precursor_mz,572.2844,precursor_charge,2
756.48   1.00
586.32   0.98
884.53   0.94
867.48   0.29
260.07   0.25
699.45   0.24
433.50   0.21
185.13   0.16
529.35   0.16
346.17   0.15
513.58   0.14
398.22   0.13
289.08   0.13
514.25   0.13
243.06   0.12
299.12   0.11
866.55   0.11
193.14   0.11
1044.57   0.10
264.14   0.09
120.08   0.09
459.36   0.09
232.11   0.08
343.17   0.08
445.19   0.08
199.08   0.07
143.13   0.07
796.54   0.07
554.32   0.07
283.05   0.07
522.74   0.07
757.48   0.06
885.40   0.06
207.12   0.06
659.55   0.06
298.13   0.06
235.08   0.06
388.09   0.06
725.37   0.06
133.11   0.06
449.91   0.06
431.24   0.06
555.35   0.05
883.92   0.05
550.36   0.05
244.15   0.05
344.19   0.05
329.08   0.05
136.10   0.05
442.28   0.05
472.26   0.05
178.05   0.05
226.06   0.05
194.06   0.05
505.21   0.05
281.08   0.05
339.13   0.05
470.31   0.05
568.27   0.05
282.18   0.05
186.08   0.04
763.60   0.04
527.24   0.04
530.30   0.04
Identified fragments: 185.13 [y1]; 232.11 [a2]; 243.06 [b2-NH3]; 260.07 [b2]; 281.08 [y2-H2O]; 299.12 [y2]; 388.09 [b3]; 398.22 [y3]; 445.19 [b4]; 522.74 [y9 2+]; 529.35 [y4]; 568.27 [y5-H2O]; 586.32 [y5]; 699.45 [y6]; 756.48 [y7]; 757.48 [y7 isotope]; 867.48 [y8-NH3]; 884.53 [y8]; 885.40 [y8 isotope]; 1044.57 [y9]
Likeliest peptide: VC(+57.02)QGIGMVNR(+10.01)
Confidence in the match: firm, 99%
Formula: C39[13C]6H80N12[15N]4O14S2; Calculated monoisotopic mass: 1142.5564 Da; Backbone bonds with an ion: 9 of 9; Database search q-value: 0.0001; Source protein: Peptidyl-prolyl cis-trans isomerase-like 1 (PPIL1, Q9Y3C6); Position in protein: 132-141; Taxon: Homo sapiens; Neutral mass: 1142.554 Da

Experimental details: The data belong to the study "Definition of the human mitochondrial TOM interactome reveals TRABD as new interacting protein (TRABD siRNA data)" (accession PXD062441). organism=Homo sapiens. The study maps the human mitochondrial TOM complex interactome and identifies TRABD as a new interactor. In this dataset, HEK293 cells were treated with TRABD siRNA or non-targeting siRNA, SILAC labelled, and lysates were mixed to measure the effect of TRABD knockdown on the cellular proteome, in four biological replicates with a label switch. Experimental condition: strain: HEK293 Flp-In T-REx; material: whole cell lysate; medium: SILAC DMEM high glucose with 10% dialyzed FBS; time: 72 h after siRNA transfection; silac mix: TRABD siRNA versus non-targeting siRNA. Digestion enzyme: trypsin. Fragmentation by HCD; spectra measured on Orbitrap Ascend. Fragment m/z values are accurate only to about 0.5.